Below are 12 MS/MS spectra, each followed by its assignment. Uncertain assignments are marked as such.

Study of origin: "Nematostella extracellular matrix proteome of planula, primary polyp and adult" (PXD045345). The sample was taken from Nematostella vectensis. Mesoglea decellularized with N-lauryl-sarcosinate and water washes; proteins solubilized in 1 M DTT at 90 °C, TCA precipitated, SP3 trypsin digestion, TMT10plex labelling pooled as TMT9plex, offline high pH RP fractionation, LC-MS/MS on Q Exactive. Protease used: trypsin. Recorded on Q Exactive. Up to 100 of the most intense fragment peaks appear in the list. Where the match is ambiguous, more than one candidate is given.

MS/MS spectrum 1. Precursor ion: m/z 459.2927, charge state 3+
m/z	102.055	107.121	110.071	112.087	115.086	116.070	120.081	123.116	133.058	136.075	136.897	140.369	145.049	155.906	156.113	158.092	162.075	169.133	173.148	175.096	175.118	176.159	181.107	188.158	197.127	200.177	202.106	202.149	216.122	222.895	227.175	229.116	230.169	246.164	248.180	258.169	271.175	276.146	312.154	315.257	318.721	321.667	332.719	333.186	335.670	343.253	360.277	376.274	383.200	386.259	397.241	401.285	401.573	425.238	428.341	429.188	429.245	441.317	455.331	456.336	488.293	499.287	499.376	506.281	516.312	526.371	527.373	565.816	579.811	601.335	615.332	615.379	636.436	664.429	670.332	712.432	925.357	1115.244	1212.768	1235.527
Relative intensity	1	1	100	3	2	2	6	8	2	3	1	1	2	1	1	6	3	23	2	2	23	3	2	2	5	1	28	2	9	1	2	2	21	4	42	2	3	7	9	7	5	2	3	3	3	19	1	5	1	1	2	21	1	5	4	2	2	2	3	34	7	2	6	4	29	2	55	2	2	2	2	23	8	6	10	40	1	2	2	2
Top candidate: not identified

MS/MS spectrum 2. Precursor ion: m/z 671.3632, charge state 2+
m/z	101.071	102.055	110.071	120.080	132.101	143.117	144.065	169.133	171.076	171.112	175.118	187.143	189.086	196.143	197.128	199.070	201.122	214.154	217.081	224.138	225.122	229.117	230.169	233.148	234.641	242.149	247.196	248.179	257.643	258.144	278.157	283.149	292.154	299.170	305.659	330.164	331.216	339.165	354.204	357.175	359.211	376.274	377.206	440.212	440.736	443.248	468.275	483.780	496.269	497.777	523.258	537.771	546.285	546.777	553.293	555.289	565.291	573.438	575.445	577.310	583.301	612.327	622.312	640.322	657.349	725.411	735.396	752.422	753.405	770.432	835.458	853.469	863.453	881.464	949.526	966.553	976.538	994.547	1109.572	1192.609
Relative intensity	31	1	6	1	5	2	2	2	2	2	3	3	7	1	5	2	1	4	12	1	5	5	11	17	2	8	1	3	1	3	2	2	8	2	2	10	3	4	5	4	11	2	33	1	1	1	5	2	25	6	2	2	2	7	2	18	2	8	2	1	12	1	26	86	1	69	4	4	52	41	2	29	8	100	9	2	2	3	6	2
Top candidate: no confident match

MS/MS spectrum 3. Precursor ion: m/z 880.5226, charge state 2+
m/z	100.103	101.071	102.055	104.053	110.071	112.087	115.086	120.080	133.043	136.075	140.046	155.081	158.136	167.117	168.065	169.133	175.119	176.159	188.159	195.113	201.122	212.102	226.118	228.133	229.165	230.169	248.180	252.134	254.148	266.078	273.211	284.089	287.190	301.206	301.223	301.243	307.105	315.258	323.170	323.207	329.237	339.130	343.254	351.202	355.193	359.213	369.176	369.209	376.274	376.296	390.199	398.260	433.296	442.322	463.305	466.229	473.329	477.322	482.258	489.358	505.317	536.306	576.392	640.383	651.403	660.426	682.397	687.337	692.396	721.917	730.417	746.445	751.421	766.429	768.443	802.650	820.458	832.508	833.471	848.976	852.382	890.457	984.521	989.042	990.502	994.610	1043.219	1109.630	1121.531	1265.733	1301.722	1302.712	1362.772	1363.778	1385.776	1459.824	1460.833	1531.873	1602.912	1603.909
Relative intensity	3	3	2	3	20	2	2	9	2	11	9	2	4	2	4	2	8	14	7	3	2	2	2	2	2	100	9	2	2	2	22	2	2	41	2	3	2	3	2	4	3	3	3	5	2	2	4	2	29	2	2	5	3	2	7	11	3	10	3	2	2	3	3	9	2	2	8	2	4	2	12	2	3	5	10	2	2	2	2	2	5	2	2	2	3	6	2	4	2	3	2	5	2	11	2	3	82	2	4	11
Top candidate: (+229.16)-APPGVDLLQYTK(+229.16)
Confidence: 0.95
Also possible: n/a
Mass error: +1.2 ppm
Share of listed intensity explained: 48%
Fragment matches: 230.17 tag ion | 301.21 b1 | 376.27 y1 | 273.21 a1 | 730.42 y11 2+ | 466.23 internal-PPGVD | 136.08 imm(Y) | 477.32 y2 | 768.44 y4 | 640.38 y3 | 994.61 y6 | 766.43 b6 | 398.26 b2 | 351.20 internal-PPGV | 1109.63 y7 | 369.18 internal-PGVD | 101.07 imm(Q) | 1459.82 y11 | 482.26 internal-PGVDL | 751.42 y4-NH3 | 1265.73 y9 | 254.15 internal-PGV | 651.40 b5 | 721.92 y11-NH3 2+ | 1362.77 y10 | 252.13 internal-PPG

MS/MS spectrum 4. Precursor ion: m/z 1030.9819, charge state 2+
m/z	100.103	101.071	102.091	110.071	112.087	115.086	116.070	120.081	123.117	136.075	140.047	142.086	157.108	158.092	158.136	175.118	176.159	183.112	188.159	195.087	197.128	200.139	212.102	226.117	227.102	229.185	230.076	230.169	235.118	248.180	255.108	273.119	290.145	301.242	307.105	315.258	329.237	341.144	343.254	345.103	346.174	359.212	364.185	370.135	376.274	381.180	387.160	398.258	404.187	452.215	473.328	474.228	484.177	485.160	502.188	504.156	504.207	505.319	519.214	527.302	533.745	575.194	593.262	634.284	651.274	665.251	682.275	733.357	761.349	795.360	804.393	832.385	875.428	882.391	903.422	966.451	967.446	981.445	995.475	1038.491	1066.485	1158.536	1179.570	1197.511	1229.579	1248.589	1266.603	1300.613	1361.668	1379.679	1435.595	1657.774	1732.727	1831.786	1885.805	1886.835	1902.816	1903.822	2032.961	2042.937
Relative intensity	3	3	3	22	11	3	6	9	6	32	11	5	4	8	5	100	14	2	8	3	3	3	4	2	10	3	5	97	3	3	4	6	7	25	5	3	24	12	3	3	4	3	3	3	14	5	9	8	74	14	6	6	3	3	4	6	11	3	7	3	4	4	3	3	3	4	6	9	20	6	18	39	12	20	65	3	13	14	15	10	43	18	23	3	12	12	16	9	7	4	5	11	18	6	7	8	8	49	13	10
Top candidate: unknown

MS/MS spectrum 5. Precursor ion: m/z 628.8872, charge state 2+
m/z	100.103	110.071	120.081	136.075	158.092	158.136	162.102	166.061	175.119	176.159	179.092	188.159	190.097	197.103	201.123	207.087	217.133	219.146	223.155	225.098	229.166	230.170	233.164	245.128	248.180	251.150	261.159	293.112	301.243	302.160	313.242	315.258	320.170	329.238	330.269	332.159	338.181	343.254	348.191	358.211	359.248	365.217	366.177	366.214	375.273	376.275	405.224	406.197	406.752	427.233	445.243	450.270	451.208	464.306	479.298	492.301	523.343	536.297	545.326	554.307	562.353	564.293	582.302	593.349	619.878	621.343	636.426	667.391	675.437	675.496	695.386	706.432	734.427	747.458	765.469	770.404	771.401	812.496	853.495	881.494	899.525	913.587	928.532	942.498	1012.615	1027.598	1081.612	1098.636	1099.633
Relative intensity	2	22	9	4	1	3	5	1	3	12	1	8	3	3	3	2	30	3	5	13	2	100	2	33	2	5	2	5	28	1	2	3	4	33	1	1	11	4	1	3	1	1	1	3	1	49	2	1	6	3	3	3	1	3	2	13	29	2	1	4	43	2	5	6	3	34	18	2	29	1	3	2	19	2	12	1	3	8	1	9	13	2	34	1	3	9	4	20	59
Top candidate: unknown

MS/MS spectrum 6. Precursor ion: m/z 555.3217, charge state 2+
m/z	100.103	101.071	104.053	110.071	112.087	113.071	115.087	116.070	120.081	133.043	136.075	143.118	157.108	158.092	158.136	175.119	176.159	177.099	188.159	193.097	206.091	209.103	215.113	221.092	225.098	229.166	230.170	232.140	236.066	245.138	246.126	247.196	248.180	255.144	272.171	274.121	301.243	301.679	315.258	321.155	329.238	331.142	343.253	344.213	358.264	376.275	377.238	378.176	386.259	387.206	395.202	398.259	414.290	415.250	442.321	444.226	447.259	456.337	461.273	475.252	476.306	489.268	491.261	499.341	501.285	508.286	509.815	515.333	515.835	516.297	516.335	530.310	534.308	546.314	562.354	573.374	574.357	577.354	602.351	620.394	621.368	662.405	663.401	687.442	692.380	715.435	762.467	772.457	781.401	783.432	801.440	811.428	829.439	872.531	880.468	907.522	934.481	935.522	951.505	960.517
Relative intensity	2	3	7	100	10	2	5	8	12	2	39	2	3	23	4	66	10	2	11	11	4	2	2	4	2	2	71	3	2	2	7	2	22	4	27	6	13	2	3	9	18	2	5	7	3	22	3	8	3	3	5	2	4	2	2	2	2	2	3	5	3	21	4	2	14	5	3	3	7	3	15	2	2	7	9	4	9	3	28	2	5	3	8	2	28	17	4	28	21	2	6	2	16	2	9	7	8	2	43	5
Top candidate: (+229.16)-VC(+57.02)ILGYR
Confidence: 0.90
Also possible: n/a
Mass error: +2.0 ppm
Share of listed intensity explained: 44%
Fragment matches: 230.17 tag ion | 175.12 y1 | 136.08 imm(Y) | 772.46 b5 | 602.35 b3 | 158.09 y1-NH3 | 781.40 y6 | 489.27 b2 | 329.24 b1 | 715.44 b4 | 301.24 a1 | 112.09 imm(R-NH3) | 574.36 a3 | 321.16 y2-NH3 | 378.18 y3-NH3 | 546.31 precursor-H2O 2+ | 907.52 a6 | 508.29 y4 | 395.20 y3 | 621.37 y5 | 491.26 y4-NH3 | 157.11 y1-H2O | 461.27 a2 | 387.21 internal-C(+57.02)IL | 935.52 b6 | 687.44 a4 | 447.26 internal-ILGY | 133.04 imm(C(cam)) | 444.23 internal-C(+57.02)ILG

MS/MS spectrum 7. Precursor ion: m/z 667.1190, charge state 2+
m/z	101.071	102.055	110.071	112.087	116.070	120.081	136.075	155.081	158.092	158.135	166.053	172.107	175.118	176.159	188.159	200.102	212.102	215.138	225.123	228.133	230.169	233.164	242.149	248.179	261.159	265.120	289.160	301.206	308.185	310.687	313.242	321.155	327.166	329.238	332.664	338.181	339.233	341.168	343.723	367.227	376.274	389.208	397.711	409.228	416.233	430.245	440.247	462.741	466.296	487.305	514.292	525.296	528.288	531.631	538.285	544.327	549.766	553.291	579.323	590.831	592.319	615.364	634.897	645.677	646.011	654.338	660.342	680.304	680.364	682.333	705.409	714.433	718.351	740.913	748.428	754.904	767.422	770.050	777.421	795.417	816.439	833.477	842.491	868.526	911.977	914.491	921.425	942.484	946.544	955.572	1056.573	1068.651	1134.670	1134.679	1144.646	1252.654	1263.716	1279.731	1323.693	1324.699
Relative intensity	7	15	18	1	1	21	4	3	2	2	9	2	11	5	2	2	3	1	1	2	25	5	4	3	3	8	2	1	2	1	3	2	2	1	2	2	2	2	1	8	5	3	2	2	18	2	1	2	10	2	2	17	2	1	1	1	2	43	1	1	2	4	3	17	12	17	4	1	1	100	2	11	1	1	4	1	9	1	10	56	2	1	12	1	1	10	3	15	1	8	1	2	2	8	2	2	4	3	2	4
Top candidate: unknown

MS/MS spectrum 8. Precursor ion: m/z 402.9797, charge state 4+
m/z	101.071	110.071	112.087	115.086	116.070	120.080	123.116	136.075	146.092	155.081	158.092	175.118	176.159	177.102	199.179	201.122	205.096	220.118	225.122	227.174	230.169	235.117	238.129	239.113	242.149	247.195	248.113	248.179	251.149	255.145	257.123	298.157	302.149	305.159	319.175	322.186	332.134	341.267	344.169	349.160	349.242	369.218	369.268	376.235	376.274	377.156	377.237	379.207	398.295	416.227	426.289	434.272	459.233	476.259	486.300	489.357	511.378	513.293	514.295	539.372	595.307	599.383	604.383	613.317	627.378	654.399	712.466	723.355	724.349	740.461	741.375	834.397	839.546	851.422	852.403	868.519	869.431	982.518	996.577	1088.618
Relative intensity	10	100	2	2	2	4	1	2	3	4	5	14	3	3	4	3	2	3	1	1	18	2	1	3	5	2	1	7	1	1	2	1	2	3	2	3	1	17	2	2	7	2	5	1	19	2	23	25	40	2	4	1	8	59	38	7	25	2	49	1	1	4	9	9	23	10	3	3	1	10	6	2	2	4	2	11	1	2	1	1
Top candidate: (+229.16)-FHLLQQHPGFR
Confidence: 0.99
Also possible: n/a
Mass error: +0.6 ppm
Share of listed intensity explained: 70%
Fragment matches: 110.07 imm(H) | 476.26 y4 | 514.30 b2 | 486.30 a2 | 379.21 y3 | 377.24 b1 | 627.38 b3 | 230.17 tag ion | 175.12 y1 | 868.52 b5 | 101.07 imm(Q) | 740.46 b4 | 613.32 y5 | 459.23 y4-NH3 | 349.24 a1 | 741.38 y6 | 242.15 internal-LQ | 158.09 y1-NH3 | 120.08 imm(F) | 199.18 internal-LL-CO | 599.38 a3 | 155.08 internal-PG | 322.19 y2 | 712.47 a4 | 305.16 y2-NH3 | 177.10 internal-GF-CO | 257.12 internal-QQ | 235.12 internal-HP | 982.52 y8 | 112.09 imm(R-NH3) | 205.10 internal-GF | 302.15 internal-PGF | 852.40 y7-NH3 | 869.43 y7 | 996.58 b6 | 227.17 internal-LL | 251.15 internal-HL | 724.35 y6-NH3

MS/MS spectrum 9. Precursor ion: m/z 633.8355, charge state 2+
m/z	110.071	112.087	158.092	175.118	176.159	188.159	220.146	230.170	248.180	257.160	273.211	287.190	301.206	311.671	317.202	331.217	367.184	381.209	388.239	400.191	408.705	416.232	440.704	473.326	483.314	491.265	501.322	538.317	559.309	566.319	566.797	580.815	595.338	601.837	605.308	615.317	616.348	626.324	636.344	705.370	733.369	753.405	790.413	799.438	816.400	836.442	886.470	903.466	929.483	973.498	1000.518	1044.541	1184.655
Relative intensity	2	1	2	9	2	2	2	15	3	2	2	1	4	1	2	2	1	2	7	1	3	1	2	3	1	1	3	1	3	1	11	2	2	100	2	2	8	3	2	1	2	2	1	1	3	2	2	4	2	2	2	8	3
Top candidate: (+229.16)-SSSNQM(+15.99)LVR
Confidence: 0.75
Also possible: n/a
Fragment matches: 601.84 precursor-CH4SO 2+ | 230.17 tag ion | 175.12 y1 | 816.40 b6-CH4SO | 929.48 b7-CH4SO | 733.37 b5 | 317.20 b1 | 886.47 y8-CH4SO | 257.16 y2-NH3 | 158.09 y1-NH3 | 605.31 b4 | 705.37 a5 | 491.27 b3 | 799.44 y7-CH4SO | 112.09 imm(R-NH3)

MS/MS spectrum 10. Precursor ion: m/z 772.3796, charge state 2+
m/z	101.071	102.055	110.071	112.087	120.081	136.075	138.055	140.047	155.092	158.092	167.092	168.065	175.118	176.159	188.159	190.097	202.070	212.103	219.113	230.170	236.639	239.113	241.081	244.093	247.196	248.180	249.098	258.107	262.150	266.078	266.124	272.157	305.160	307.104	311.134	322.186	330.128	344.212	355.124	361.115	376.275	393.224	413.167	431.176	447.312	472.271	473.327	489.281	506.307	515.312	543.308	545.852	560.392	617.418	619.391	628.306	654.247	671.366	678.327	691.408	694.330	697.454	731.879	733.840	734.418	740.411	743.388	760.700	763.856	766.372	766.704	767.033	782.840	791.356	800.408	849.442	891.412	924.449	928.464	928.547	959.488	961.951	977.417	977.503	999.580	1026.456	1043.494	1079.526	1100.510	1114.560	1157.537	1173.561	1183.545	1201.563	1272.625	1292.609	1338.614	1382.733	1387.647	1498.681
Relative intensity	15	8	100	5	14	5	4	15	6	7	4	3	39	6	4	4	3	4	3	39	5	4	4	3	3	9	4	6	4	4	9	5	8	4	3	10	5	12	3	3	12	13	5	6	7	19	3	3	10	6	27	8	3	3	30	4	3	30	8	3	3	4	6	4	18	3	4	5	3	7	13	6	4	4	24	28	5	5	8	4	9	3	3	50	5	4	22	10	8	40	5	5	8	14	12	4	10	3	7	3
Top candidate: no confident match

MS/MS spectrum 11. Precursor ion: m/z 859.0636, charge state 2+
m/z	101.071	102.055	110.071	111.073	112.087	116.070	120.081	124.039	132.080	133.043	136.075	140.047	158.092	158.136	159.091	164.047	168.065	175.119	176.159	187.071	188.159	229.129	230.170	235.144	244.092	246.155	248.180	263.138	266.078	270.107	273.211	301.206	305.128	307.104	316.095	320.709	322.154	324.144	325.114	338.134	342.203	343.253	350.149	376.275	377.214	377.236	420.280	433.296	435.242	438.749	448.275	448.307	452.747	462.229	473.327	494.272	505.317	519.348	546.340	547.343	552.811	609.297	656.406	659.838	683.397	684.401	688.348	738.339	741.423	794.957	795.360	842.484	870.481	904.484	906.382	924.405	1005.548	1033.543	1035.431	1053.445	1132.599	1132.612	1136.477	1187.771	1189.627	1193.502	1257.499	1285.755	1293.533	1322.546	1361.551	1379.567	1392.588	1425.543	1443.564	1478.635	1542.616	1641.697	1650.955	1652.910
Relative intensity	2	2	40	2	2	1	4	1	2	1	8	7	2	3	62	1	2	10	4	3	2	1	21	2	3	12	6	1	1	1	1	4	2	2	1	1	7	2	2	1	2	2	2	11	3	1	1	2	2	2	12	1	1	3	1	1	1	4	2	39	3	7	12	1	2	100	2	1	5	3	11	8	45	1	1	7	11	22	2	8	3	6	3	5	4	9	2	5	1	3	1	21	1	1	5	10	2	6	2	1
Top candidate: not identified

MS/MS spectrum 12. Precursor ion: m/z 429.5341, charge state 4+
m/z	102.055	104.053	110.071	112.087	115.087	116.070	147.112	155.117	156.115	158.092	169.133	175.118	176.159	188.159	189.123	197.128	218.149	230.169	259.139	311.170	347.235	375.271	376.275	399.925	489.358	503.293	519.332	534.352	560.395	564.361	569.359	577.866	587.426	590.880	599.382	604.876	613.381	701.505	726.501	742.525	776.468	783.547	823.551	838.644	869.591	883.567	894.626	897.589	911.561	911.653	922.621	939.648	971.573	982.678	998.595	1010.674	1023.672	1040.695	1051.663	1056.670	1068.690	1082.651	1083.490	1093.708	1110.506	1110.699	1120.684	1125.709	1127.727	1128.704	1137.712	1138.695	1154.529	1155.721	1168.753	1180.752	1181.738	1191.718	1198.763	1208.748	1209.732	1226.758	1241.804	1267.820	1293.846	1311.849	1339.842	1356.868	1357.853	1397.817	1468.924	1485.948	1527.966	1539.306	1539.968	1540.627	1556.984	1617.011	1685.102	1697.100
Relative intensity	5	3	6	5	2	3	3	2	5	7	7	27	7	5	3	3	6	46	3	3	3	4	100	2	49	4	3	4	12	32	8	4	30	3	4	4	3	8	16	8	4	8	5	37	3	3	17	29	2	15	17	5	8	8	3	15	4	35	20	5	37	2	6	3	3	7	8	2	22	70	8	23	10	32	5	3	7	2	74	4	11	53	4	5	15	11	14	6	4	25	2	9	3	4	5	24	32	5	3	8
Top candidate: (+229.16)-K(+229.16)RPVESALK(+229.16)
Confidence: 0.85
Also possible: n/a
Mass error: -0.0 ppm
Share of listed intensity explained: 53%
Fragment matches: 376.28 y1 | 1198.76 a7 | 1226.76 b7 | 489.36 y2 | 230.17 tag ion | 1068.69 b5 | 1040.70 a5 | 1155.72 b6 | 587.43 b1 | 1138.70 b6-NH3 | 1127.73 a6 | 1051.66 b5-NH3 | 922.62 b4-NH3 | 726.50 b2-NH3 | 911.65 a4 | 1339.84 b8 | 560.40 y3 | 1311.85 a8 | 1209.73 b7-NH3 | 1137.71 b6-H2O | 569.36 b6-H2O 2+ | 169.13 internal-PV-CO | 102.06 imm(E) | 112.09 imm(R-NH3) | 823.55 b3-NH3 | 939.65 b4 | 1208.75 b7-H2O | 604.88 b7-H2O 2+ | 776.47 y5 | 197.13 internal-PV